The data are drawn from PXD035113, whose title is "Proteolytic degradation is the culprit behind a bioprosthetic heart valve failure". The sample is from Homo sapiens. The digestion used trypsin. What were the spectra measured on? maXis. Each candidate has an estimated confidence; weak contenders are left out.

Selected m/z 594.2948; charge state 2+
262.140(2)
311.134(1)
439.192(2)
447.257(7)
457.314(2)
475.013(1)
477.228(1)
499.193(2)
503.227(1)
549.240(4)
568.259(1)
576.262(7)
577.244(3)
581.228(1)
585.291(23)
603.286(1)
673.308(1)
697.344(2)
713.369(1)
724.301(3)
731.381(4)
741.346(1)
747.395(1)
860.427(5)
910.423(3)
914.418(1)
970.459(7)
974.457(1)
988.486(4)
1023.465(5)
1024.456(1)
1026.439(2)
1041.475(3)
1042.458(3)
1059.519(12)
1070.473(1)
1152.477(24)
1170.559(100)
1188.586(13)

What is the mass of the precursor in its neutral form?
1186.575 Da. Working: subtract the proton mass 1.00728 from the m/z, then multiply by 2.

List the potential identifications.
QAQEHFGKDK
Match confidence: 99%

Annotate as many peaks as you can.
262.140 -> y2, 311.134 -> b3-NH3, 439.192 -> b4-H2O, 447.257 -> y4, 585.291 -> precursor-H2O++, 713.369 -> y6-H2O, 724.301 -> b6-NH3, 731.381 -> y6, 860.427 -> y7, 988.486 -> y8, 1023.465 -> b9-H2O, 1024.456 -> b9-NH3, 1041.475 -> b9, 1059.519 -> y9